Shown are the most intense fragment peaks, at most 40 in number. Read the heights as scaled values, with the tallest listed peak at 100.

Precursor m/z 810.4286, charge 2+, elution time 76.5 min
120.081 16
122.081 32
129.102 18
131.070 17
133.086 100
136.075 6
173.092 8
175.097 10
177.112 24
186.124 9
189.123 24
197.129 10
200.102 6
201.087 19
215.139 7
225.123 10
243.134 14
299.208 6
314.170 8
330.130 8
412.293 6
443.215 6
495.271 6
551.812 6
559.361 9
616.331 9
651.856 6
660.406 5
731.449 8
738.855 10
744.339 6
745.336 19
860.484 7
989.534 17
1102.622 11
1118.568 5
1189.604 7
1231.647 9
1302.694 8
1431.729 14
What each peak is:
- y2 +IG, 189.123
- b3 +IGK, 299.208
- b4 +I, 412.293
- b5 +F, 559.361
- b6 +T, 660.406
- b7 +A, 731.449
- b8 +E, 860.484
- b9 +E, 989.534
- b9^2+, 495.271
- b10 +L, 1102.622
- b10^2+, 551.812
- b11 +E, 1231.647
- b11^2+, 616.331
- b12 +A, 1302.694
- b12^2+, 651.856
- b13 +E, 1431.729
- internal LEA, 314.170
- internal AEE, 330.130
- internal AEEL, 443.215
- immonium F, 120.081
Candidates:
* IGKIFTAEELEAEIG (99%)
Mods: none
Formula: C73H118N16O25
Calculated monoisotopic mass: 1618.8454 Da
Precursor error: -1.7 ppm
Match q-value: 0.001
Species: Homo sapiens
Observed mass: 1618.843 Da
Order not shown by the fragments: I1-K3, I14-G15

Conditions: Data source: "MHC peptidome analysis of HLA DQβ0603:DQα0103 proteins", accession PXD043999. Sample species: Homo sapiens. Sample conditions: material: EBV-transformed B cell line, HLA-DQ peptidome. Enzyme field: none; sample not digested. These are HCD spectra acquired on Q Exactive.